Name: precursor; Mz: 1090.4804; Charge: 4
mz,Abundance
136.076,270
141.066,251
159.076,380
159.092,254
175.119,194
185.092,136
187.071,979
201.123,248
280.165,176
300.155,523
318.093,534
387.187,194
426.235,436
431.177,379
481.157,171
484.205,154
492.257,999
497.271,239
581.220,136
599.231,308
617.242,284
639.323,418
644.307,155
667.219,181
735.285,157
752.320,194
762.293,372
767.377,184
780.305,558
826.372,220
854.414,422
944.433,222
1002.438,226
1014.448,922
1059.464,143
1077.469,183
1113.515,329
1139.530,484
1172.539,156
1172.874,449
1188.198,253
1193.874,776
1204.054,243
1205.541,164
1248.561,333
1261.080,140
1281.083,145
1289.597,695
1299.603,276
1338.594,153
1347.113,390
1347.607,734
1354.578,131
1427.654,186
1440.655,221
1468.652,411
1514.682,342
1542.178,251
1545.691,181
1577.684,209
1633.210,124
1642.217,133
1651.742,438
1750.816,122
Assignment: GELSDDYPSLQAM(ox)GWDGNEVGSFHVHSGAWVC(cam)SQFPGYR
Probability correct: 0.99
Could also be: none
PTMs: oxidation on M13 and carbamidomethylation on C32 | Elemental formula: C192H268N52O62S2 | Matched intensity: 86% | Bonds covered: 27 of 38 | From protein: Beta-crystallin A4 (CRYBA4, P11842) | Species: Bos taurus | Neutral mass: 4357.892 Da
Peak assignments:
492.257  y4
187.071  b2
1014.448  y8
1193.874  y32+++
1347.607  y24++ 13C
1289.597  y23++
780.305  b7
318.093  internal SDD
300.155  b3
1139.530  y20++
1651.742  y14
426.235  internal PSLQ
854.414  y7
639.323  y5
1468.652  y26++
1347.113  y24++
159.076  a2
431.177  internal LSDD
762.293  b7-H2O
1514.682  y13
1113.515  y9
599.231  b6-H2O
617.242  b6
1299.603  y10
136.076  immonium Y
159.092  immonium W
1542.178  y27++
201.123  internal LS
1204.054  y21++
497.271  internal PSLQA
944.433  y16++
826.372  y14++
1577.684  y28++
387.187  b4
175.119  y1
1427.654  y12
767.377  y6
1077.469  b10
1545.691  y28-CH4SO++
481.157  internal SDDY
1205.541  b11
644.307  internal PSLQAM(ox)
484.205  b5-H2O
1338.594  y24-NH3++
1281.083  y23-NH3++
1059.464  b10-H2O
1261.080  y22++
185.092  internal PS
1354.578  b25++
1633.210  y29-NH3++
1750.816  y15

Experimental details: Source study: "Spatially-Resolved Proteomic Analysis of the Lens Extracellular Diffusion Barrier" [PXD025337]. The sample was sourced from Bos taurus. Sample conditions: material: lens cortex (laser capture microdissected). Protease: trypsin. Precursors were fragmented using HCD; instrument: Q Exactive Plus.